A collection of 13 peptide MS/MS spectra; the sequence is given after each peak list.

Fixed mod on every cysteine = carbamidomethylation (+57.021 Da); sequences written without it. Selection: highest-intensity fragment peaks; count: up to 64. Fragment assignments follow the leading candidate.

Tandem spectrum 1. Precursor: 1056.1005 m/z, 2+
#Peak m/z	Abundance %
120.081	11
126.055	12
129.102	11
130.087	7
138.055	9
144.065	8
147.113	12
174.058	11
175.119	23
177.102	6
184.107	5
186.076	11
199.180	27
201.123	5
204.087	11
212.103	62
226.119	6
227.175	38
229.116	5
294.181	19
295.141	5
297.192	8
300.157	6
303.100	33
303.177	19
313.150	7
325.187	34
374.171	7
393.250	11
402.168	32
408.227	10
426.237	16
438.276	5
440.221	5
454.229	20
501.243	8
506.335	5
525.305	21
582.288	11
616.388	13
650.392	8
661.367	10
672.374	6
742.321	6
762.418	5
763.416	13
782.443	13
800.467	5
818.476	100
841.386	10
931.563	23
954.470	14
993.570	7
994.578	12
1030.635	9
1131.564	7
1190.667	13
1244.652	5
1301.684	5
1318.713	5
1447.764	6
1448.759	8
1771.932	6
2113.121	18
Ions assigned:
m/z 818.476: y8
m/z 227.175: b2
m/z 325.187: int LPN
m/z 199.180: a2
m/z 931.563: y9
m/z 525.305: int PAGSLV
m/z 454.229: int PNIE
m/z 294.181: y2
m/z 426.237: int PAGSL
m/z 1190.667: y11
m/z 147.113: y1
m/z 582.288: int PNIEQ
m/z 129.102: y1-H2O
m/z 393.250: y3
m/z 120.081: immonium F
m/z 1030.635: y10
m/z 1448.759: y13 isotope
m/z 501.243: int QCVI
m/z 650.392: y6
m/z 313.150: int PAGS
m/z 130.087: y1-NH3
m/z 1447.764: y13
m/z 226.119: int PAG
m/z 742.321: int PNIEQC
m/z 1771.932: y16
m/z 506.335: y4
m/z 438.276: int LLPN
m/z 1301.684: y12-NH3
m/z 1318.713: y12
m/z 800.467: y8-H2O
Proposed sequence: LLLPNIEQCVIPAGSLVFK
Confidence in the match: 99%
Theoretical neutral mass: 2110.1860 Da
Mass error: +0.2 ppm
Explained intensity: 52%
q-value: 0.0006

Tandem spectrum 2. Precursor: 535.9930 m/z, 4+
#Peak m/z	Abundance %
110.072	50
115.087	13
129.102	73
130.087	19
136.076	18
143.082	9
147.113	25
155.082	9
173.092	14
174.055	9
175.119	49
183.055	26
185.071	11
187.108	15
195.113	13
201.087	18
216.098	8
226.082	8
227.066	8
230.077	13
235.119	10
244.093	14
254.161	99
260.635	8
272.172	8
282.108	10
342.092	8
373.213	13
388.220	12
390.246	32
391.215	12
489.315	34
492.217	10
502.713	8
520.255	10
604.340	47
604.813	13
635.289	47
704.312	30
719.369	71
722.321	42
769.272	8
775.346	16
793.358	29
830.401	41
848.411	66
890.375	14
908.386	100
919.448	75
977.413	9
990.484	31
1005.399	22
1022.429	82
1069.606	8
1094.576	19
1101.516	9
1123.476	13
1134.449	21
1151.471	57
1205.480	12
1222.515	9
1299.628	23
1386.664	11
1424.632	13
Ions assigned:
m/z 908.386: b8
m/z 254.161: b2
m/z 1022.429: b9
m/z 919.448: y8
m/z 719.369: y6
m/z 848.411: y7
m/z 1151.471: b10
m/z 110.072: immonium H
m/z 175.119: y1
m/z 604.340: y5
m/z 635.289: b5
m/z 722.321: b6
m/z 830.401: y7-H2O
m/z 489.315: y4
m/z 390.246: y3
m/z 990.484: y9
m/z 704.312: b6-H2O
m/z 793.358: b7
m/z 1005.399: b9-NH3
m/z 1134.449: b10-NH3
m/z 201.087: int EA
m/z 775.346: b7-H2O
m/z 187.108: b3-H2O++
m/z 890.375: b8-H2O
m/z 173.092: int EA-CO
m/z 244.093: int NE
m/z 115.087: int AA-CO
m/z 373.213: b3-H2O
m/z 1123.476: a10
m/z 230.077: int DN
m/z 1205.480: b11-NH3
m/z 235.119: int PH
m/z 143.082: int AA
m/z 1222.515: b11
m/z 1101.516: y10-H2O
m/z 216.098: int NE-CO
m/z 502.713: b9-H2O++
m/z 226.082: int NE-H2O
m/z 260.635: b4++
Proposed sequence: RPHEDSADNEAAEDDVSKR
Confidence in the match: 99%
Theoretical neutral mass: 2139.9417 Da
Mass error: +0.5 ppm
Explained intensity: 77%
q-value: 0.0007

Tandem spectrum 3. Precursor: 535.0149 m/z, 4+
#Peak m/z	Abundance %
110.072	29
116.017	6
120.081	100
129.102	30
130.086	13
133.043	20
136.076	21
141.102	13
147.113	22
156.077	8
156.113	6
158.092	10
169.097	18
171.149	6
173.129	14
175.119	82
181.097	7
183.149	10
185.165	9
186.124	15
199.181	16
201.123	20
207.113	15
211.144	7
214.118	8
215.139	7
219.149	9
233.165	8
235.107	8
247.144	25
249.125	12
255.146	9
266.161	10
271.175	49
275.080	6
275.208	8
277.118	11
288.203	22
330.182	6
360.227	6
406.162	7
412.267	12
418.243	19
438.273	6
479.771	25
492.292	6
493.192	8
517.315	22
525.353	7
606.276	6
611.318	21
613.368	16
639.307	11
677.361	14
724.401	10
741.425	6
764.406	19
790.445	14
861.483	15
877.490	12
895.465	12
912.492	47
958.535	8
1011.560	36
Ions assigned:
m/z 120.081: immonium F
m/z 912.492: y8
m/z 1011.560: y9
m/z 129.102: y1-H2O
m/z 110.072: immonium H
m/z 147.113: y1
m/z 201.123: b2
m/z 133.043: immonium C(cam)
m/z 173.129: a2
m/z 130.086: y1-NH3
m/z 412.267: y3
m/z 724.401: y6-NH3
m/z 493.192: int SFEE
m/z 275.208: y2
m/z 406.162: int FEE
m/z 525.353: y4
m/z 606.276: b5
m/z 741.425: y6
m/z 330.182: b3-H2O
Proposed sequence: ISFEEFCNVVGNTDIHKK
Confidence in the match: 99%
Theoretical neutral mass: 2136.0310 Da
Mass error: -0.2 ppm
Explained intensity: 38%
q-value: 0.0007

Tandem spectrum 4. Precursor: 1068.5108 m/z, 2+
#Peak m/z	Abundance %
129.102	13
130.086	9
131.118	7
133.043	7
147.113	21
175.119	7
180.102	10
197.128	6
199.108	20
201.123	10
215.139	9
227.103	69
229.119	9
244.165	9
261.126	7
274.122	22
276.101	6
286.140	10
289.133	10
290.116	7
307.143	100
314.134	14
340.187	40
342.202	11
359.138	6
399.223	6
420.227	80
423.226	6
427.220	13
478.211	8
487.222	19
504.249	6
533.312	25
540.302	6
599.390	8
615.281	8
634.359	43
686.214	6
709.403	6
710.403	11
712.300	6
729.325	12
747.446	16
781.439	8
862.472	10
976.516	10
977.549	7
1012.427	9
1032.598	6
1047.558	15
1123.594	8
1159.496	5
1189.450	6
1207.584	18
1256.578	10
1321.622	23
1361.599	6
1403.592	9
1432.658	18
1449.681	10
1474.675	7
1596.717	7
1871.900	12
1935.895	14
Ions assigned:
m/z 307.143: y2
m/z 420.227: y3
m/z 227.103: int PE
m/z 634.359: y5
m/z 340.187: int PEL
m/z 533.312: y4
m/z 1321.622: y11
m/z 274.122: int LC
m/z 147.113: y1
m/z 199.108: int PE-CO
m/z 487.222: int PELM(+15.99)
m/z 1432.658: y12-NH3
m/z 1207.584: y10
m/z 747.446: y6
m/z 1047.558: y9
m/z 314.134: int SPE
m/z 1935.895: y16
m/z 129.102: y1-H2O
m/z 427.220: b4
m/z 1871.900: y16-CH4SO
m/z 729.325: int PELM(+15.99)QN
m/z 289.133: y2-H2O
m/z 1449.681: y12
m/z 201.123: b2
m/z 976.516: y8
m/z 862.472: y7
m/z 215.139: int IT
m/z 229.119: int DI
m/z 130.086: y1-NH3
m/z 615.281: int PELM(+15.99)Q
m/z 261.126: int LM(+15.99)
m/z 290.116: y2-NH3
m/z 1596.717: y13
m/z 133.043: immonium C(cam)
m/z 197.128: int IT-H2O
m/z 276.101: int M(+15.99)Q
m/z 399.223: a4
m/z 540.302: b5
Proposed sequence: LSPELM(+15.99)QNCANDITILCK
Confidence in the match: 99%
Theoretical neutral mass: 2135.0061 Da
Mass error: +0.4 ppm
Explained intensity: 79%
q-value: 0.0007

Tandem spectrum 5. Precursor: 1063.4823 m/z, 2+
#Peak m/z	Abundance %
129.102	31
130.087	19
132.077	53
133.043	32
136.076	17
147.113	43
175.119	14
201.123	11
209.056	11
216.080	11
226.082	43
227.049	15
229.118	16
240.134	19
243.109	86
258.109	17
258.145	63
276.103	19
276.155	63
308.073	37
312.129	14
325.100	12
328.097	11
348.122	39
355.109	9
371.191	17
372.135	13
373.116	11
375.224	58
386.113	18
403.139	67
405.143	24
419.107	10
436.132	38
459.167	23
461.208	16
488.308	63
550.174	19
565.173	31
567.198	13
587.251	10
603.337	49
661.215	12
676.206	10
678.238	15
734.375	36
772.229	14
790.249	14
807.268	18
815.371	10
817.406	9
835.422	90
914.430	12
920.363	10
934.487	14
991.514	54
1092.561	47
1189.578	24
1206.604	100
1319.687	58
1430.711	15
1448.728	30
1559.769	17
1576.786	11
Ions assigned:
m/z 1206.604: y11
m/z 835.422: y7
m/z 243.109: b2
m/z 403.139: b3
m/z 258.145: y2-H2O
m/z 276.155: y2
m/z 488.308: y4
m/z 375.224: y3
m/z 1319.687: y12
m/z 991.514: y9
m/z 603.337: y5
m/z 1092.561: y10
m/z 226.082: b2-NH3
m/z 147.113: y1
m/z 348.122: int TMD
m/z 436.132: int QCM(+15.99)
m/z 308.073: int CM(+15.99)
m/z 734.375: y6
m/z 133.043: immonium C(cam)
m/z 565.173: int CM(+15.99)QE
m/z 129.102: y1-H2O
m/z 1448.728: y13
m/z 405.143: int M(+15.99)QE
m/z 1189.578: y11-NH3
m/z 130.087: y1-NH3
m/z 276.103: int M(+15.99)Q
m/z 550.174: b4
m/z 386.113: b3-NH3
m/z 1559.769: y14-NH3
m/z 371.191: int QEI
m/z 258.109: int QE
m/z 229.118: int DL
m/z 461.208: int TMDL
m/z 678.238: b5
m/z 1430.711: y13-H2O
m/z 790.249: b6-NH3
m/z 934.487: y8
m/z 1576.786: y14
m/z 201.123: int VT
m/z 920.363: b7
m/z 817.406: y7-H2O
Proposed sequence: NQCM(+15.99)QEINTGVTMDLVEK
Confidence in the match: 99%
Theoretical neutral mass: 2124.9490 Da
Mass error: +0.5 ppm
Explained intensity: 81%
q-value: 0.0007

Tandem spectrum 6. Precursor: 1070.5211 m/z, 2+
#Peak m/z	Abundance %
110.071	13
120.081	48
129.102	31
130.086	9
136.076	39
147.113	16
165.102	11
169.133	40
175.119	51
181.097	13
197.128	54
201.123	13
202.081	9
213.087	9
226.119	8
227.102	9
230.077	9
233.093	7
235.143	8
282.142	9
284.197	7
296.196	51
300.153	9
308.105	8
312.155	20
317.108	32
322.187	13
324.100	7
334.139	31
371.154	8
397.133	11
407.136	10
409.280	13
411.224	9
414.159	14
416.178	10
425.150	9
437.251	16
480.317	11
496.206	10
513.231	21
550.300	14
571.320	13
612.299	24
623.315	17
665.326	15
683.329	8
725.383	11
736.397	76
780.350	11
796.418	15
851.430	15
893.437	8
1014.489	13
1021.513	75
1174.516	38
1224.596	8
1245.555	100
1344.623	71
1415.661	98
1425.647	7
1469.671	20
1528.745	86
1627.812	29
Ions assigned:
m/z 1245.555: y10
m/z 1415.661: y12
m/z 1528.745: y13
m/z 736.397: y6
m/z 1344.623: y11
m/z 197.128: int PV
m/z 175.119: y1
m/z 296.196: int PVV
m/z 169.133: int PV-CO
m/z 136.076: immonium Y
m/z 1174.516: y9
m/z 317.108: b3
m/z 1627.812: y14
m/z 612.299: b6
m/z 513.231: b5
m/z 312.155: int DPV
m/z 623.315: y5
m/z 437.251: y3
m/z 851.430: y7
m/z 796.418: b8
m/z 414.159: b4
m/z 1014.489: y8
m/z 409.280: int PVVL
m/z 397.133: b4-NH3
m/z 480.317: int PVVLA
m/z 725.383: b7
m/z 496.206: b5-NH3
m/z 282.142: int IGE-H2O
m/z 213.087: int DP
m/z 411.224: int DPVV
m/z 300.153: int IGE
m/z 230.077: int ND
m/z 202.081: b2
m/z 284.197: int VLA
m/z 324.100: int CY
Proposed sequence: SNDPVVLAVACYDIGEYVR
Confidence in the match: 99%
Theoretical neutral mass: 2139.0307 Da
Mass error: -1.4 ppm
Explained intensity: 70%
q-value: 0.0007

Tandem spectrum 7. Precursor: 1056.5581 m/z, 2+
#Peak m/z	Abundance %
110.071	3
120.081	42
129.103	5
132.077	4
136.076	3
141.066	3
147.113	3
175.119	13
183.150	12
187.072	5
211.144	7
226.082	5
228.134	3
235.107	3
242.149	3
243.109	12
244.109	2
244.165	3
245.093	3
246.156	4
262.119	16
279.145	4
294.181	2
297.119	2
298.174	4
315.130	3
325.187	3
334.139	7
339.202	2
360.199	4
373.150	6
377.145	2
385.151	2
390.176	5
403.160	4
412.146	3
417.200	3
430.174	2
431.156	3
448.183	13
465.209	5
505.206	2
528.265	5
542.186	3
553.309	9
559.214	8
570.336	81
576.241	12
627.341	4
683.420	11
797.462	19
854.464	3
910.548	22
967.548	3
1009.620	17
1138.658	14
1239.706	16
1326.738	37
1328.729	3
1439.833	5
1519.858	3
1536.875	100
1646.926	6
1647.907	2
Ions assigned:
m/z 1536.875: y14
m/z 570.336: y5
m/z 120.081: immonium F
m/z 1326.738: y12
m/z 910.548: y8
m/z 797.462: y7
m/z 1009.620: y9
m/z 262.119: int FN
m/z 1239.706: y11
m/z 1138.658: y10
m/z 175.119: y1
m/z 448.183: b4
m/z 576.241: b5
m/z 243.109: int NQ
m/z 183.150: int PI-CO
m/z 683.420: y6
m/z 553.309: y5-NH3
m/z 559.214: b5-NH3
m/z 334.139: b3
m/z 211.144: int PI
m/z 1646.926: y15-H2O
m/z 390.176: int FNQ
m/z 187.072: b2
m/z 528.265: int PISTE
m/z 1439.833: y13
m/z 360.199: y3
m/z 298.174: int PIS
m/z 246.156: y2
m/z 627.341: int PISTEV
m/z 325.187: int NIP
m/z 1519.858: y14-NH3
m/z 431.156: b4-NH3
m/z 228.134: int LN
m/z 417.200: int STEV
m/z 505.206: int DFNQ
m/z 339.202: int QPI
m/z 430.174: b4-H2O
m/z 244.109: int NQ isotope
m/z 1647.907: y15-NH3
m/z 377.145: int DFN
Proposed sequence: ADFNQPISTEVLNIPLNAR
Confidence in the match: 99%
Theoretical neutral mass: 2111.1011 Da
Mass error: +0.3 ppm
Explained intensity: 87%
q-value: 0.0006

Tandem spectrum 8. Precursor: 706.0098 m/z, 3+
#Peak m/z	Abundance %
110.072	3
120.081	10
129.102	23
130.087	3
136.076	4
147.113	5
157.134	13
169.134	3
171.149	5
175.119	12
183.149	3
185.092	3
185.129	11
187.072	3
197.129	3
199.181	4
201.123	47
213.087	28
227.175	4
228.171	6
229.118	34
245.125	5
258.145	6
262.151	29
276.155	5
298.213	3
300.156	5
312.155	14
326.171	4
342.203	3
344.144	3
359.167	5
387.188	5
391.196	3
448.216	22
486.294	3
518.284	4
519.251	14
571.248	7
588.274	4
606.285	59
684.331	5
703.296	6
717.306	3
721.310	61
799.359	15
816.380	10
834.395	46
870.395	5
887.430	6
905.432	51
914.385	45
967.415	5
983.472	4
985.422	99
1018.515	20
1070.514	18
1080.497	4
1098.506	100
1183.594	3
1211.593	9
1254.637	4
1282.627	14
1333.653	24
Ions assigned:
m/z 1098.506: b10
m/z 985.422: b9
m/z 721.310: y7
m/z 606.285: y6
m/z 905.432: y9
m/z 201.123: int DL-CO
m/z 834.395: y8
m/z 914.385: b8
m/z 229.118: int DL
m/z 262.151: y2
m/z 213.087: int PD
m/z 448.216: y4
m/z 1018.515: y10
m/z 1070.514: a10
m/z 799.359: b7
m/z 1282.627: b12
m/z 519.251: y5
m/z 157.134: int AL-CO
m/z 175.119: y1
m/z 185.129: int AL
m/z 816.380: y8-H2O
m/z 1211.593: b11
m/z 571.248: b5
m/z 887.430: y9-H2O
m/z 703.296: y7-H2O
m/z 684.331: b6
m/z 387.188: int ALDS
m/z 359.167: b3
m/z 967.415: b9-H2O
m/z 245.125: y2-NH3
m/z 300.156: int DAL
m/z 588.274: y6-H2O
m/z 1080.497: b10-H2O
m/z 1254.637: a12
m/z 199.181: int LL-CO
m/z 227.175: int LL
m/z 326.171: int PDL
m/z 391.196: y3
m/z 185.092: int PD-CO
m/z 1183.594: a11
m/z 187.072: int DA
m/z 344.144: int DLD
m/z 298.213: int ALL
Proposed sequence: DSRPDLDDALLALDSAGESR
Confidence in the match: 99%
Theoretical neutral mass: 2115.0080 Da
Mass error: -0.2 ppm
Explained intensity: 86%
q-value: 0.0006

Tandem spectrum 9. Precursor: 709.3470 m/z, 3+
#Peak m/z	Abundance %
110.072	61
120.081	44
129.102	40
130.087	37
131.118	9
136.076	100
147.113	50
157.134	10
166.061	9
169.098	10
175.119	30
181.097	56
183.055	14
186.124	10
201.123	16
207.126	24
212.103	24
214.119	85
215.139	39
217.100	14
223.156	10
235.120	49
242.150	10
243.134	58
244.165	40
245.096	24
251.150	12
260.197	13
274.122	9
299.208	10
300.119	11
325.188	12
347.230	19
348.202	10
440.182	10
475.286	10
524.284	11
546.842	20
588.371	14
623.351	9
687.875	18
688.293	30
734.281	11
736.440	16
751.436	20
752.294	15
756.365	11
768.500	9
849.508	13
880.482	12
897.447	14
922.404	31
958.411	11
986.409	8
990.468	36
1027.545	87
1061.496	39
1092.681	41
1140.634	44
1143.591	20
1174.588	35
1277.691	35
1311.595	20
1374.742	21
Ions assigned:
m/z 136.076: immonium Y
m/z 1027.545: y8
m/z 110.072: immonium H
m/z 181.097: b2-CH4SO
m/z 147.113: y1
m/z 235.120: int PH
m/z 1140.634: y9
m/z 120.081: immonium F
m/z 129.102: y1-H2O
m/z 130.087: y1-NH3
m/z 990.468: b17++
m/z 1277.691: y10
m/z 922.404: b9-CH4SO
m/z 688.293: b7-CH4SO
m/z 245.096: b2
m/z 207.126: int PH-CO
m/z 1374.742: y11
m/z 1311.595: b12-CH4SO
m/z 751.436: y6
m/z 347.230: y3
m/z 687.875: y11++
m/z 201.123: int SL
m/z 752.294: b7
m/z 217.100: a2
m/z 588.371: y5
m/z 260.197: y2
m/z 880.482: y7
m/z 251.150: int HI
m/z 734.281: b7-H2O
m/z 958.411: a9
m/z 300.119: int PSD
m/z 223.156: int HI-CO
m/z 440.182: int FEY
m/z 348.202: int PHI
m/z 475.286: y4
m/z 242.150: int LQ
m/z 169.098: int AP
m/z 986.409: b9
Proposed sequence: M(+15.99)PSDYAAPHIFEYLQSLK
Confidence in the match: 99%
Theoretical neutral mass: 2125.0190 Da
Mass error: +0.1 ppm
Explained intensity: 64%
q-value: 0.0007

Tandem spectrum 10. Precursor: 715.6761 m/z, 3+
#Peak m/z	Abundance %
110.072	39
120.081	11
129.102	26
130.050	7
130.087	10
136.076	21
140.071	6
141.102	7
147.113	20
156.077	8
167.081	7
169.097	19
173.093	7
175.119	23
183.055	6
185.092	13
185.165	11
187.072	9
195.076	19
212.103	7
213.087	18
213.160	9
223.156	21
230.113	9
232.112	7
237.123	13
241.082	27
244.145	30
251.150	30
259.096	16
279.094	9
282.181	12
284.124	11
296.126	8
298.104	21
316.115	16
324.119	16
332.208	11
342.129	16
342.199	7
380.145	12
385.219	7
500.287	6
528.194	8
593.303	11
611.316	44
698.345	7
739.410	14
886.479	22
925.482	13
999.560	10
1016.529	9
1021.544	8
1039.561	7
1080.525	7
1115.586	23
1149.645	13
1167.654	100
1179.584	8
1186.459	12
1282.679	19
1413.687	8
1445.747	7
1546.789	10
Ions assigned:
m/z 1167.654: y10
m/z 611.316: y5
m/z 110.072: immonium H
m/z 241.082: int EE-H2O
m/z 129.102: y1-H2O
m/z 886.479: y7
m/z 136.076: immonium Y
m/z 298.104: int EEG-H2O
m/z 147.113: y1
m/z 1282.679: y11
m/z 169.097: int PA
m/z 195.076: b2-H2O
m/z 213.087: b2
m/z 316.115: int EEG
m/z 342.129: b3
m/z 259.096: int EE
m/z 324.119: b3-H2O
m/z 739.410: y6
m/z 185.092: a2
m/z 1149.645: y10-H2O
m/z 380.145: int TYD
m/z 282.181: int PAL
m/z 284.124: int DPA
m/z 120.081: immonium F
m/z 593.303: y5-H2O
m/z 130.087: y1-NH3
m/z 1546.789: y13
m/z 999.560: y8
m/z 187.072: int EG
m/z 279.094: int YD
m/z 230.113: int GAT
m/z 528.194: b5
m/z 212.103: int GAT-H2O
m/z 1445.747: y12
m/z 141.102: int PA-CO
m/z 385.219: y3
m/z 173.093: int AT
m/z 500.287: y8++
Proposed sequence: (-17.03)-QTEEGATYDPALFKPETHK
Confidence in the match: 99%
Theoretical neutral mass: 2144.0062 Da
Mass error: +0.1 ppm
Explained intensity: 68%
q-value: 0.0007

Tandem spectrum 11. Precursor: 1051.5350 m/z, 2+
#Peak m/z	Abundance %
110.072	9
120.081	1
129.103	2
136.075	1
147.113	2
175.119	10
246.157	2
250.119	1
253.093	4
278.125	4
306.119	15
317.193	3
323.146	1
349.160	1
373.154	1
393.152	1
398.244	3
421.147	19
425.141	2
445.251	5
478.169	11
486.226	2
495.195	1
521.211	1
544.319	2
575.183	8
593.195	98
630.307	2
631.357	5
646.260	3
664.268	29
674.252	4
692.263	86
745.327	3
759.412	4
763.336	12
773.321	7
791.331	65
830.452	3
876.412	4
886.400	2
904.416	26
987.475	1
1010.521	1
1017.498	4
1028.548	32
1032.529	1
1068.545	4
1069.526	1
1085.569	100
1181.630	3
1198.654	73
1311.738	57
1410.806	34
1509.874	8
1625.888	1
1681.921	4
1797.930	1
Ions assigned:
m/z 1085.569: y11
m/z 593.195: b6
m/z 692.263: b7
m/z 1198.654: y12
m/z 791.331: b8
m/z 1311.738: y13
m/z 1410.806: y14
m/z 1028.548: y10
m/z 664.268: a7
m/z 904.416: b9
m/z 421.147: b4
m/z 306.119: b3
m/z 763.336: a8
m/z 478.169: b5
m/z 175.119: y1
m/z 110.072: immonium H
m/z 1509.874: y15
m/z 575.183: b6-H2O
m/z 773.321: b8-H2O
m/z 445.251: y4
m/z 631.357: y6
m/z 1681.921: y17
m/z 674.252: b7-H2O
m/z 278.125: a3
m/z 1017.498: b10
m/z 876.412: a9
m/z 1068.545: y11-NH3
m/z 759.412: y7
m/z 253.093: int HD
m/z 830.452: y8
m/z 1181.630: y12-NH3
m/z 317.193: y3
m/z 246.157: y2
m/z 544.319: y5
m/z 425.141: int HDGD
m/z 886.400: b9-H2O
m/z 393.152: a4
Proposed sequence: (-17.03)-QGHDGDVVILGPTAQSVQAAR
Confidence in the match: 99%
Theoretical neutral mass: 2101.0552 Da
Mass error: +0.1 ppm
Explained intensity: 96%
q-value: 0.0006

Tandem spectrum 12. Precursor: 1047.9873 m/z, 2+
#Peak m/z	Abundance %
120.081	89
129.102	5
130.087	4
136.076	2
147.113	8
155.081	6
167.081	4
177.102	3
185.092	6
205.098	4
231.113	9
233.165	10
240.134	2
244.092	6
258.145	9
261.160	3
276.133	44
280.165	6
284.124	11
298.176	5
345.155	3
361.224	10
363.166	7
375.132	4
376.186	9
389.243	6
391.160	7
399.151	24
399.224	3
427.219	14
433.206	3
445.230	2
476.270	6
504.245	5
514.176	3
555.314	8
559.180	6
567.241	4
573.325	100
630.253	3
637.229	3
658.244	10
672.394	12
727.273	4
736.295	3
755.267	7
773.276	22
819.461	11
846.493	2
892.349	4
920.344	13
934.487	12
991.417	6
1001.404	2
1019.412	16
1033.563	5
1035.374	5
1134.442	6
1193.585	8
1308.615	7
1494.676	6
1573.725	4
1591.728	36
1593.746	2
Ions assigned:
m/z 573.325: y5
m/z 120.081: immonium F
m/z 276.133: b3
m/z 1591.728: y14
m/z 399.151: int DPGE
m/z 427.219: int PSLE
m/z 934.487: y8
m/z 672.394: y6
m/z 284.124: int PGE
m/z 819.461: y7
m/z 658.244: int PGEDCV
m/z 233.165: int FI-CO
m/z 376.186: int FID
m/z 258.145: y2-H2O
m/z 147.113: y1
m/z 1193.585: y10
m/z 555.314: y5-H2O
m/z 1308.615: y11
m/z 476.270: y4
m/z 1494.676: y13
m/z 559.180: int PGEDC
m/z 155.081: int PG
m/z 185.092: int PS
m/z 280.165: int PSL-H2O
m/z 389.243: y3
m/z 129.102: y1-H2O
m/z 1033.563: y9
m/z 298.176: int PSL
m/z 504.245: b5
m/z 1573.725: y14-H2O
m/z 130.087: y1-NH3
m/z 167.081: int PS-H2O
m/z 205.098: int GF
m/z 375.132: int DCV
m/z 177.102: int GF-CO
m/z 433.206: int GFID
m/z 261.160: int FI
Proposed sequence: AGFIDPGEDCVDFVPSLEK
Confidence in the match: 99%
Theoretical neutral mass: 2093.9616 Da
Mass error: -0.7 ppm
Explained intensity: 76%
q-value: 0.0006

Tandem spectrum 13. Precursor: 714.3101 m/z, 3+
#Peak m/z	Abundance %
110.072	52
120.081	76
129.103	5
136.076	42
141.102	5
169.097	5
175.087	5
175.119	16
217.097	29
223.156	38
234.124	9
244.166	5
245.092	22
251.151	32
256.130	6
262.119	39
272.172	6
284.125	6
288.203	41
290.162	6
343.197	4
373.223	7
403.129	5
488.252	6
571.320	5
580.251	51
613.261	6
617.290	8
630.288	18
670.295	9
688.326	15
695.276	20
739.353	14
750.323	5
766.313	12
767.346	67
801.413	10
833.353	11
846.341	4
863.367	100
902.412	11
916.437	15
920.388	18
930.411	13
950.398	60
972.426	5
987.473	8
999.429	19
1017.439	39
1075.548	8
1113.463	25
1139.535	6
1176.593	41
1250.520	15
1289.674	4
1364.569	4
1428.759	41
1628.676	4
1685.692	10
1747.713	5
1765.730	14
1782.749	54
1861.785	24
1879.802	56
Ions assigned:
m/z 863.367: y8
m/z 120.081: immonium F
m/z 950.398: y9
m/z 1782.749: y16
m/z 110.072: immonium H
m/z 580.251: y5
m/z 136.076: immonium Y
m/z 262.119: b2
m/z 1113.463: y10
m/z 245.092: b2-NH3
m/z 695.276: y6
m/z 630.288: int PPGTYN
m/z 175.119: y1
m/z 1250.520: y11
m/z 1765.730: y16-NH3
m/z 766.313: y7
m/z 1685.692: y15
m/z 670.295: int PGTYNH
m/z 234.124: a2
m/z 284.125: int PAD
m/z 256.130: int PGT
m/z 141.102: int PA-CO
m/z 169.097: int PA
m/z 1364.569: y12
m/z 1628.676: y14
m/z 846.341: y8-NH3
Proposed sequence: FNPPGTYNHYSPADASCSR
Confidence in the match: 99%
Theoretical neutral mass: 2139.9069 Da
Mass error: +0.8 ppm
Explained intensity: 51%
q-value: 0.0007

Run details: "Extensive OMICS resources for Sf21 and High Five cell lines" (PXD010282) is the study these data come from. Species in the dataset: Spodoptera frugiperda and Trichoplusia ni. The protease used was trypsin. Peaks come from MaxQuant's processed lists, in which most multiply charged fragments are given as 1+.